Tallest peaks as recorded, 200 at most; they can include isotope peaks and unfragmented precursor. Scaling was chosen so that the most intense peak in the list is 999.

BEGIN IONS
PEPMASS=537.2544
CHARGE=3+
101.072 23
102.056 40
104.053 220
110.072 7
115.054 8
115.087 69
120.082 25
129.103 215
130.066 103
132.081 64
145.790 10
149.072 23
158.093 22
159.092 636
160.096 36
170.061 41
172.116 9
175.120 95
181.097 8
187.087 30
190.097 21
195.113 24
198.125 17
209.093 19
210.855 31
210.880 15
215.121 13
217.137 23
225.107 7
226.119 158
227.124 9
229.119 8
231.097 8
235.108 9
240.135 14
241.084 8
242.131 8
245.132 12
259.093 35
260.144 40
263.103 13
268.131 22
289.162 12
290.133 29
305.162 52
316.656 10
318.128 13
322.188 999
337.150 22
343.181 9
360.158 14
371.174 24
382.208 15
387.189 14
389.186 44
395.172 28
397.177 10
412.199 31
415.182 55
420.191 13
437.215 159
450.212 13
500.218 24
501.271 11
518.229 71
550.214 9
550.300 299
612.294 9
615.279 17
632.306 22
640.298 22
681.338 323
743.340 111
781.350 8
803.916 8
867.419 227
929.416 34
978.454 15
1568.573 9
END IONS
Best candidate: MKEEPQWMLDFR, 99%
Error: -0.9 ppm | Explained intensity: 79% | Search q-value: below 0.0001 | Source protein: Iron-sulfur cluster assembly protein SufB (sufB, O32162) | Organism: Bacillus subtilis | Measured neutral mass: 1608.741 Da | Stretches of unproven order: M1-K2
Identified fragments: y(2) (322.188), W immonium (159.092), y(5) (681.338), y(4) (550.300), y(6) (867.419), M immonium (104.053), y(3) (437.215), int. PQ (226.119), b(6) (743.340), y(1) (175.120), b(4) (518.229), y(2)-NH3 (305.162), b(3) (389.186), b(2) (260.144), E immonium (102.056), W immonium isotope (160.096), int. EE (259.093), b(7) (929.416), int. PQW (412.199), int. WM-CO (290.133), F immonium (120.082), b(4)-H2O (500.218), b(3)-H2O (371.174), Q immonium (101.072), int. ML-CO (217.137), y(1)-NH3 (158.093), int. PQ-CO (198.125), b(5) (615.279), y(7)-NH3 (978.454), int. KEE (387.189), int. MLD (360.158), y(3)-NH3 (420.191), int. DF (263.103), int. WM (318.128), int. ML (245.132), int. DF-CO (235.108), int. PQ isotope (227.124), b(2)-H2O (242.131), int. EE-CO (231.097), int. LD (229.119), int. EE-H2O (241.084)

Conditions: Sample organism: Bacillus subtilis subsp. subtilis str. 168. Experimental condition: strain: 168. Protease used: trypsin. What were the spectra measured on? Q Exactive.